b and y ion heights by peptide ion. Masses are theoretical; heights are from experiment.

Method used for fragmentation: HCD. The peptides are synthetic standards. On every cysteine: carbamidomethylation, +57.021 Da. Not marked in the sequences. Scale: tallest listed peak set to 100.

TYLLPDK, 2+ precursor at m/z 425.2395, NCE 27
```text
359.193|100 = y3+
585.361|64 = y5+
265.118|30 = b2+
472.277|27 = y4+
748.424|10 = y6+
378.202|7 = b3+
147.113|6 = y1+
262.140|5 = y2+
374.716|2 = y6++
491.286|1 = b4+
```

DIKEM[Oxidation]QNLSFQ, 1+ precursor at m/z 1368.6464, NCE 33
```text
486.256|100 = b4+
761.350|80 = b6+
633.291|74 = b5+
294.145|42 = y2+
875.393|37 = b7+
147.076|32 = y1+
357.213|26 = b3+
```

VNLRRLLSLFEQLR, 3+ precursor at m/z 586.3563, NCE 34
```text
735.433|100 = b12++
671.404|93 = b11++
175.119|90 = y1+
692.373|86 = y5+
545.304|53 = y4+
416.262|45 = y3+
892.489|40 = y7+
606.882|40 = b10++
791.975|38 = b13++
320.206|31 = b5++
805.457|27 = y6+
533.348|20 = b9++
214.119|18 = b2+
476.806|15 = b8++
637.883|11 = y10++
346.690|11 = y5++
1005.573|10 = y8+
376.748|8 = b6++
433.290|8 = b7++
288.203|7 = y2+
1118.657|6 = y9+
403.232|5 = y6++
483.304|4 = b4+
772.475|3 = y12++
829.497|2 = y13++
```

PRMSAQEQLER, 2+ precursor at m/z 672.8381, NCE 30
```text
175.119|100 = y1+
1091.515|72 = y9+
1170.557|72 = b10+
254.161|42 = b2+
545.304|38 = y4+
800.372|37 = b7+
960.474|32 = y8+
928.431|27 = b8+
624.312|26 = y10++
1041.515|20 = b9+
464.719|19 = b8++
873.442|16 = y7+
802.405|10 = y6+
671.329|9 = b6+
400.690|6 = b7++
585.782|6 = b10++
472.234|6 = b4+
304.162|5 = y2+
```

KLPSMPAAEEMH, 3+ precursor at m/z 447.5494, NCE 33
```text
156.077|100 = y1+
557.312|11 = b5+
616.240|9 = y5+
287.117|9 = y2+
392.668|8 = y7++
687.277|6 = y6+
426.271|5 = b4+
242.186|5 = b2+
784.329|4 = y7+
416.160|4 = y3+
545.202|3 = y4+
654.364|1 = b6+
725.401|1 = b7+
327.686|1 = b6++
339.239|1 = b3+
```

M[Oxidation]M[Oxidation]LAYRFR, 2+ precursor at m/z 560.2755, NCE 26
```text
175.119|100 = y1+
295.078|40 = b2+
413.240|22 = y6++
798.364|17 = b6+
322.187|16 = y2+
945.432|16 = b7+
479.199|14 = b4+
712.389|12 = y5+
```

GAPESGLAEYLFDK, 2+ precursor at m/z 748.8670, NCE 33
```text
684.838|100 = y12++
1142.573|94 = y10+
685.356|72 = y5+
885.435|50 = y7+
409.208|43 = y3+
1055.541|35 = y9+
1271.615|35 = y11+
262.140|31 = y2+
522.292|28 = y4+
814.398|24 = y6+
147.113|18 = y1+
998.519|13 = y8+
226.119|11 = b3+
1368.668|8 = y12+
442.193|5 = b5+
129.066|5 = b2+
355.161|5 = b4+
612.299|3 = b7+
683.336|2 = b8+
499.215|1 = b6+
720.356|1 = y13++
636.311|1 = y11++
1235.594|1 = b12+
812.378|1 = b9+
443.221|1 = y7++
```

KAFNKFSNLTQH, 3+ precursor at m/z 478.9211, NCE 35
```text
156.077|100 = y1+
699.342|24 = y6+
385.183|24 = y3+
846.410|16 = y7+
498.267|12 = y4+
653.831|12 = y11++
284.135|9 = y2+
612.310|8 = y5+
618.312|8 = y10++
589.346|8 = b5+
200.139|6 = b2+
461.251|6 = b4+
487.756|5 = y8++
544.778|5 = y9++
347.208|4 = b3+
974.505|3 = y8+
823.446|2 = b7+
1088.548|2 = y9+
576.314|2 = b10++
469.248|1 = b8++
1151.621|1 = b10+
640.343|1 = b11++
525.790|1 = b9++
412.227|1 = b7++
736.414|1 = b6+
937.489|1 = b8+
306.659|1 = y5++
```

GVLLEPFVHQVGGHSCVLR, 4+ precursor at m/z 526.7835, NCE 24
```text
531.609|100 = y14+++
796.909|50 = y14++
650.012|29 = y17+++
612.318|28 = y16+++
574.623|21 = y15+++
270.181|20 = b3+
157.097|17 = b2+
861.431|11 = y15++
625.315|8 = y11++
499.258|4 = y13+++
383.265|3 = b4+
748.383|3 = y13++
634.334|3 = y5+
674.849|3 = y12++
556.785|3 = y10++
175.119|3 = y1+
885.436|2 = y8+
417.212|2 = y11+++
288.203|2 = y2+
917.973|2 = y16++
644.005|2 = b18+++
667.367|2 = b13++
```

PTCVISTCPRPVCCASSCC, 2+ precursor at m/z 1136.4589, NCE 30
```text
458.207|100 = b4+
1701.627|91 = y14+
359.138|69 = b3+
1353.517|59 = y11+
1513.547|40 = y12+
1814.711|36 = y15+
571.291|31 = b5+
339.079|31 = y2+
199.108|28 = b2+
1614.595|27 = y13+
179.048|17 = y1+
```

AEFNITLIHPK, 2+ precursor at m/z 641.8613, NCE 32
```text
708.440|100 = y6+
201.087|54 = b2+
244.166|44 = y2+
381.224|39 = y3+
821.524|33 = y7+
935.567|31 = y8+
607.393|23 = y5+
1082.636|22 = y9+
462.198|17 = b4+
494.309|15 = y4+
348.155|12 = b3+
575.282|9 = b5+
541.821|8 = y9++
147.113|4 = y1+
1039.557|3 = b9+
468.287|3 = y8++
789.414|2 = b7+
902.498|2 = b8+
676.330|2 = b6+
411.266|1 = y7++
606.343|1 = y10++
```